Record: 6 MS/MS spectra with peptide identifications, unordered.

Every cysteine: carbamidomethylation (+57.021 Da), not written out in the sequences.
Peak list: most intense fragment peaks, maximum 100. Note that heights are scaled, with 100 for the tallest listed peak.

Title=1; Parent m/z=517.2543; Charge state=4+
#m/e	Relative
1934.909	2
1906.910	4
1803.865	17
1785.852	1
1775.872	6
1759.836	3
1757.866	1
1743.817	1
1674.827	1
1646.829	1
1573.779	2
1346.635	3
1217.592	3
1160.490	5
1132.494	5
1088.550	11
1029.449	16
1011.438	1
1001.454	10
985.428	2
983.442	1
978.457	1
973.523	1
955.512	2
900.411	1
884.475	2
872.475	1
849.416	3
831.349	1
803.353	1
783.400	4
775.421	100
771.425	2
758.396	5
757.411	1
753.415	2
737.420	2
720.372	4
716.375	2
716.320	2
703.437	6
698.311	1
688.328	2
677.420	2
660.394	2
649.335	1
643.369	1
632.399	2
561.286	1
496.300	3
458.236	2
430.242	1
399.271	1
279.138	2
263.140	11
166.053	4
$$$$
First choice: RRSIFDPTDEEARTEML (confidence 99%)
Matched peaks: 263.140 is y2 | 649.335 is y5 | 720.372 is y6 | 849.416 is y7 | 978.457 is y8 | 660.394 is b5 | 775.421 is b6 | 872.475 is b7 | 973.523 is b8 | 1088.550 is b9 | 1217.592 is b10 | 1346.635 is b11 | 1573.779 is b13 | 1674.827 is b14 | 1803.865 is b15 | 1934.909 is b16 | 496.300 is b4-NH3 | 643.369 is b5-NH3 | 757.411 is b6-H2O | 758.396 is b6-NH3 | 955.512 is b8-H2O | 1785.852 is b15-H2O | 632.399 is a5 | 1646.829 is a14 | 1775.872 is a15 | 1906.910 is a16 | 458.236 is internal EART

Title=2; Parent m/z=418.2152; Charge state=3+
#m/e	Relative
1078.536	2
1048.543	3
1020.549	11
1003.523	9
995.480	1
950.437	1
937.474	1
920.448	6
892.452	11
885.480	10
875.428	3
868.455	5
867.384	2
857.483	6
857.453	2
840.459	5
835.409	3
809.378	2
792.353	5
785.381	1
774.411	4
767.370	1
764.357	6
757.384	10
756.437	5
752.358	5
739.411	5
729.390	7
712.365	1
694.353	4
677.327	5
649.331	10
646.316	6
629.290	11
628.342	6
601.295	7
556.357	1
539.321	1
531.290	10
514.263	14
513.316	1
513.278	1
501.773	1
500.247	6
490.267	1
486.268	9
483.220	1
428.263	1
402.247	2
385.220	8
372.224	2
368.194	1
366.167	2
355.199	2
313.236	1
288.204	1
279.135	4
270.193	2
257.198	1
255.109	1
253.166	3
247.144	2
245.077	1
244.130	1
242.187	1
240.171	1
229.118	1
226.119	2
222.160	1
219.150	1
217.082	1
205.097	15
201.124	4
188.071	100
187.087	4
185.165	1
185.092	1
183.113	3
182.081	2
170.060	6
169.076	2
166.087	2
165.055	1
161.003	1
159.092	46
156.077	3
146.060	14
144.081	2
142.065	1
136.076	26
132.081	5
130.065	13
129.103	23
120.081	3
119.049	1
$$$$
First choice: KKDIRDEYW (confidence 99%)
Matched peaks: 205.097 is y1 | 257.198 is b2 | 129.103 is b2^2+ | 372.224 is b3 | 756.437 is b6 | 885.480 is b7 | 1048.543 is b8 | 187.087 is y1-H2O | 240.171 is b2-NH3 | 355.199 is b3-NH3 | 739.411 is b6-NH3 | 868.455 is b7-NH3 | 857.483 is a7 | 1020.549 is a8 | 385.220 is internal DIR | 500.247 is internal DIRD | 513.316 is internal KDIR | 514.263 is internal IRDE | 136.076 is imm(Y) | 159.092 is imm(W)

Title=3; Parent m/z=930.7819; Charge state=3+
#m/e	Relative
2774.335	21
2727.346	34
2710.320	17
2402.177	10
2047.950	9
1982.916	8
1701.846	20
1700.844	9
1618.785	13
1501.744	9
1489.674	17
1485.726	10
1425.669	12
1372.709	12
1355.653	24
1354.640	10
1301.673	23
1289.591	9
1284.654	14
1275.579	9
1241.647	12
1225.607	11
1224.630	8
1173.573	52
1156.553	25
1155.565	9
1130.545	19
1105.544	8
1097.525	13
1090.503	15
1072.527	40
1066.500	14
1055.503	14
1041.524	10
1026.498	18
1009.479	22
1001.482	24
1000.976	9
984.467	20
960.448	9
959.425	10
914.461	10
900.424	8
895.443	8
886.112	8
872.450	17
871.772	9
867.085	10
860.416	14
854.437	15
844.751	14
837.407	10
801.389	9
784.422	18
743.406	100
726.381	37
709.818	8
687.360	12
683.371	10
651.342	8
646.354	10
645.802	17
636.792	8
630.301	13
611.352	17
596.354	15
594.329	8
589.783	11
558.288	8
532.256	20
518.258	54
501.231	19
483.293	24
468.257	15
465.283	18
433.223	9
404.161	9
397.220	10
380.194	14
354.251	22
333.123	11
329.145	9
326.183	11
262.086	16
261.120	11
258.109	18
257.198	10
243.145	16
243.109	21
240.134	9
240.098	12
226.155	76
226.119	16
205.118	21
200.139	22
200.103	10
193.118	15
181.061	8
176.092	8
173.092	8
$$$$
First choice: KNM(ox)AAKNSGGDAQEAKTAEEPKKEQN (confidence 99%)
Matched peaks: 261.120 is y2 | 518.258 is y4 | 646.354 is y5 | 743.406 is y6 | 872.450 is y7 | 1001.482 is y8 | 1072.527 is y9 | 1173.573 is y10 | 1301.673 is y11 | 651.342 is y11^2+ | 1372.709 is y12 | 1501.744 is y13 | 1700.844 is y15 | 243.145 is b2 | 532.256 is b5 | 1090.503 is b11 | 1289.591 is b13 | 709.818 is b14^2+ | 1489.674 is b15 | 895.443 is b18^2+ | 2047.950 is b20 | 243.109 is y2-H2O | 501.231 is y4-NH3 | 726.381 is y6-NH3 | 854.437 is y7-H2O | 984.467 is y8-NH3 | 1055.503 is y9-NH3 | 1155.565 is y10-H2O | 1156.553 is y10-NH3 | 1284.654 is y11-NH3 | 226.119 is b2-NH3 | 326.183 is b3-CH4SO | 397.220 is b4-CH4SO | 468.257 is b5-CH4SO | 596.354 is b6-CH4SO | 1026.498 is b11-CH4SO | 636.792 is b13-NH3^2+ | 1354.640 is b14-CH4SO | 1425.669 is b15-CH4SO | 173.092 is internal TA | 200.103 is internal AQ | 200.139 is internal AK | 226.155 is internal PK | 240.098 is internal QE-H2O | 257.198 is internal KK | 258.109 is internal QE | 262.086 is internal NM(ox) | 329.145 is internal AQE | 333.123 is internal NM(ox)A | 354.251 is internal PKK | 404.161 is internal NM(ox)AA | 483.293 is internal EPKK | 611.352 is internal PKKEQ

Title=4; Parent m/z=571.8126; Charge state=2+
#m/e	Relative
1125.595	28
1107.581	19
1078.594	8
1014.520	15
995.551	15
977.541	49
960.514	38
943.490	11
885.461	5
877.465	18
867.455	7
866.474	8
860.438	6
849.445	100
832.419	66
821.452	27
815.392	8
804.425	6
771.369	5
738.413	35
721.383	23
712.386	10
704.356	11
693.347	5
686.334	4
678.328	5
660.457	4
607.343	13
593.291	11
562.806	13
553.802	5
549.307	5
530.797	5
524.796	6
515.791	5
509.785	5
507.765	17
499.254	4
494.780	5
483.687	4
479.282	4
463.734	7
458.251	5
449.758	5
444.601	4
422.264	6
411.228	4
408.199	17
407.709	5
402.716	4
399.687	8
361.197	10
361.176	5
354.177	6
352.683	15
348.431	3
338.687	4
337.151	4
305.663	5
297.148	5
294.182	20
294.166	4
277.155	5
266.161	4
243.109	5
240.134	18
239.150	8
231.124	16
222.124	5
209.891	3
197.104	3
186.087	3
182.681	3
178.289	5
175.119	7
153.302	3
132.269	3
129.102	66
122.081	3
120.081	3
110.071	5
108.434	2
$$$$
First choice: KHRGQNQKF (confidence 99%)
Matched peaks: 294.182 is y2 | 877.465 is y7 | 1014.520 is y8 | 507.765 is y8^2+ | 266.161 is b2 | 422.264 is b3 | 479.282 is b4 | 607.343 is b5 | 721.383 is b6 | 361.197 is b6^2+ | 849.445 is b7 | 977.541 is b8 | 277.155 is y2-NH3 | 860.438 is y7-NH3 | 499.254 is y8-NH3^2+ | 704.356 is b6-NH3 | 352.683 is b6-NH3^2+ | 832.419 is b7-NH3 | 960.514 is b8-NH3 | 821.452 is a7 | 562.806 is precursor-H2O^2+ | 186.087 is internal GQ | 243.109 is internal QN | 294.166 is internal HR | 110.071 is imm(H) | 120.081 is imm(F)

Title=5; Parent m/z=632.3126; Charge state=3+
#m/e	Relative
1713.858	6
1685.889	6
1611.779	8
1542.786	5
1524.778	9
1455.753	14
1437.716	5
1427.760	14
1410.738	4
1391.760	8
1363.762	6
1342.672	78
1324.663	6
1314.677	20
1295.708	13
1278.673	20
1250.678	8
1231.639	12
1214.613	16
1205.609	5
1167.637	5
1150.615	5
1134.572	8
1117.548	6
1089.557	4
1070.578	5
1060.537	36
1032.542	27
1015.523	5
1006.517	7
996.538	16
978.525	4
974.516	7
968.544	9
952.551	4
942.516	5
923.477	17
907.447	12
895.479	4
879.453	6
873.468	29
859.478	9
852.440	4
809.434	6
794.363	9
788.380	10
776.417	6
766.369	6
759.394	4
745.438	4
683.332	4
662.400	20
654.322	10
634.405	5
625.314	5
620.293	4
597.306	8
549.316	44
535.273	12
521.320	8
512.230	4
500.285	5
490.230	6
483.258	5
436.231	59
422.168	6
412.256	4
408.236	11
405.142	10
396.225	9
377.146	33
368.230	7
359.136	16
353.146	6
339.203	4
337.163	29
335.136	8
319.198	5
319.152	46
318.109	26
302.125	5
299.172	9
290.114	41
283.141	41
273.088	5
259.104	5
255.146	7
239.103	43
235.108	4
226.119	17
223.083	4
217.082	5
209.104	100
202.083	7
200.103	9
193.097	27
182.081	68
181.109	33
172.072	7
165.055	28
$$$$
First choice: HAQVIIM(ox)NHPGQISNGY (confidence 99%)
Matched peaks: 182.081 is y1 | 239.103 is y2 | 353.146 is y3 | 209.104 is b2 | 337.163 is b3 | 436.231 is b4 | 549.316 is b5 | 662.400 is b6 | 809.434 is b7 | 923.477 is b8 | 1060.537 is b9 | 1214.613 is b11 | 1342.672 is b12 | 1455.753 is b13 | 1542.786 is b14 | 1713.858 is b16 | 335.136 is y3-H2O | 422.168 is y4-H2O | 319.152 is b3-H2O | 745.438 is b7-CH4SO | 859.478 is b8-CH4SO | 996.538 is b9-CH4SO | 1150.615 is b11-CH4SO | 1278.673 is b12-CH4SO | 1324.663 is b12-H2O | 1391.760 is b13-CH4SO | 1524.778 is b14-H2O | 181.109 is a2 | 408.236 is a4 | 521.320 is a5 | 634.405 is a6 | 895.479 is a8 | 1032.542 is a9 | 1314.677 is a12 | 1427.760 is a13 | 172.072 is internal NG | 200.103 is internal AQ | 202.083 is internal SN | 259.104 is internal SNG | 283.141 is internal PGQ | 299.172 is internal AQV | 396.225 is internal PGQI | 412.256 is internal AQVI | 483.258 is internal PGQIS | 512.230 is internal IM(ox)NH

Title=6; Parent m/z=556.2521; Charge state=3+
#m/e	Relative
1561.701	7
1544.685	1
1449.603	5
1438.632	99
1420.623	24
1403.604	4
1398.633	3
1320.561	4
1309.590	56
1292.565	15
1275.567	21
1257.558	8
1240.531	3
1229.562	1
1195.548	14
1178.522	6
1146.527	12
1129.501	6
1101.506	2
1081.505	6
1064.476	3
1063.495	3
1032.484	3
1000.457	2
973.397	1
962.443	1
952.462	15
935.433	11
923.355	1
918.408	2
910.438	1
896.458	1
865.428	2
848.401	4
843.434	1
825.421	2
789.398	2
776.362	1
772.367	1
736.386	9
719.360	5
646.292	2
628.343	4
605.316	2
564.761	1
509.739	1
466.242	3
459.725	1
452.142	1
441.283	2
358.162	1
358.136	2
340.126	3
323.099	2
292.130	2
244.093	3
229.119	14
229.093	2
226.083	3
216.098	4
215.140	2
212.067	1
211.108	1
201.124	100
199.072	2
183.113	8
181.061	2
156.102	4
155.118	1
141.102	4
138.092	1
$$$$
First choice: DLENNESENRRQY (confidence 99%)
Matched peaks: 466.242 is y3 | 736.386 is y5 | 865.428 is y6 | 952.462 is y7 | 1081.505 is y8 | 1195.548 is y9 | 1309.590 is y10 | 1438.632 is y11 | 776.362 is y12^2+ | 229.119 is b2 | 358.162 is b3 | 292.130 is y2-H2O | 605.316 is y4-NH3 | 719.360 is y5-NH3 | 848.401 is y6-NH3 | 935.433 is y7-NH3 | 1063.495 is y8-H2O | 1064.476 is y8-NH3 | 1178.522 is y9-NH3 | 1292.565 is y10-NH3 | 646.292 is y10-H2O^2+ | 1420.623 is y11-H2O | 211.108 is b2-H2O | 201.124 is a2 | 216.098 is internal EN-CO | 226.083 is internal EN-H2O | 229.093 is internal NN | 244.093 is internal EN | 340.126 is internal ENN-H2O | 358.136 is internal ENN

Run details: Sample: Caenorhabditis elegans. Digestion: chymotrypsin.